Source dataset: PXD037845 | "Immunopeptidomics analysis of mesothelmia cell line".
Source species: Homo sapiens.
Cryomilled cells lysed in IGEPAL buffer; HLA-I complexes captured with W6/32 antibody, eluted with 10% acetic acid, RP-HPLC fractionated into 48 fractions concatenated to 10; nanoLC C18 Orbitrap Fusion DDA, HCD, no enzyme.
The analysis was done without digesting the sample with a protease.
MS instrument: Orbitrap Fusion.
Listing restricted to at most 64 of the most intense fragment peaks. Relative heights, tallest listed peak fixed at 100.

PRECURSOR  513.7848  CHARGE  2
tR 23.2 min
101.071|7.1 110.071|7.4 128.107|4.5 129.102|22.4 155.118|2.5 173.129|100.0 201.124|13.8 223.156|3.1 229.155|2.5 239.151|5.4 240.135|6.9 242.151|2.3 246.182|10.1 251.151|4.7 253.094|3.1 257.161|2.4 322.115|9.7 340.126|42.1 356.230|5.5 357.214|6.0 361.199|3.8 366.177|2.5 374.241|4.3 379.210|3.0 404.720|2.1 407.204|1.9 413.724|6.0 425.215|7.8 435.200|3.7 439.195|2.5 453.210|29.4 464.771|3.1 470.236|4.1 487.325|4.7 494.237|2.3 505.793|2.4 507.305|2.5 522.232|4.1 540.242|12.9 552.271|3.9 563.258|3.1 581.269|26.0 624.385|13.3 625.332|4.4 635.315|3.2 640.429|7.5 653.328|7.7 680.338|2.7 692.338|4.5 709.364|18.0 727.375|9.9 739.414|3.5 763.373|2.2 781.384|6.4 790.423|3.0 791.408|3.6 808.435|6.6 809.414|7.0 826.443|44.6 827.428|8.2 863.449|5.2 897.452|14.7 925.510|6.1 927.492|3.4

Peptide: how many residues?
Residue count: 9.

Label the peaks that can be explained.
y2: 246.182
y3: 374.241
y4: 487.325
y5: 624.385
y6: 739.414
y7: 826.443
y7++: 413.724
y8: 925.510
b2: 201.124
b5: 540.242
b6: 653.328
b7: 781.384
y2-NH3: 229.155
y3-H2O: 356.230
y3-NH3: 357.214
y7-H2O: 808.435
y7-NH3: 809.414
y7-H2O++: 404.720
b5-H2O: 522.232
b6-H2O: 635.315
b7-H2O: 763.373
a2: 173.129
a6: 625.332
HI-CO internal: 223.156
IQ internal: 242.151
HI internal: 251.151
DH internal: 253.094
QK internal: 257.161
SDH-H2O internal: 322.115
SDH internal: 340.126
DHI internal: 366.177
HIQ internal: 379.210
VSDH internal: 439.195
SDHI internal: 453.210
DHIQ internal: 494.237
HIQK internal: 507.305
imm(Q): 101.071
imm(H): 110.071

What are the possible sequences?
  TVSDHIQKV (99%)

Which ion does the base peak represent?
Ion: a2. m/z: 173.129. Corresponds to the first 2 residues (TV), charge 1+, minus CO.